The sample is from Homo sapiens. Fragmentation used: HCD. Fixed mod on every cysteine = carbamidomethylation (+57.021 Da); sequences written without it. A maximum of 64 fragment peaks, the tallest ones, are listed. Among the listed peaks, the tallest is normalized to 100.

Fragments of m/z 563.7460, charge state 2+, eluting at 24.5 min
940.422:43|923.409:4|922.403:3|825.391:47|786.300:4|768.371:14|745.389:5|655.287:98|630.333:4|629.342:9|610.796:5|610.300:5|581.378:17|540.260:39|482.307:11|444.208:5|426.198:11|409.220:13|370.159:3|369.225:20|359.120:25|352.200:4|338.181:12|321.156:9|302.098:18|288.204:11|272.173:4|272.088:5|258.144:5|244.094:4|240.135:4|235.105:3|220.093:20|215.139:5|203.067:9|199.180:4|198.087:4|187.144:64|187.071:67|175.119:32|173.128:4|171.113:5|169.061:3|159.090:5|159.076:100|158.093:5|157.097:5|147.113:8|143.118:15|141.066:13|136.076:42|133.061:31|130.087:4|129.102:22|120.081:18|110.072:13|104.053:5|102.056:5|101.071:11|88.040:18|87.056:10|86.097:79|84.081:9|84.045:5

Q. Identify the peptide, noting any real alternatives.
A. DADGIDMAYR
Est. probability: 0.99
Next best: none in contention

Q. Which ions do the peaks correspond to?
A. 159.076 [a2+] | 655.287 [y5+] | 86.097 [immonium L/I] | 187.071 [b2+] | 825.391 [y7+] | 940.422 [y8+] | 136.076 [immonium Y] | 540.260 [y4+] | 175.119 [y1+] | 359.120 [b4+] | 88.040 [a1+] | 302.098 [b3+] | 143.118 [GI-CO internal] | 768.371 [y6+] | 409.220 [y3+] | 338.181 [y2+] | 321.156 [y2-NH3+] | 171.113 [GI internal] | 104.053 [immonium M] | 158.093 [y1-NH3+] | 244.094 [ADG internal] | 923.409 [y8-H2O+ 13C] | 169.061 [b2-H2O+] | 922.403 [y8-H2O+]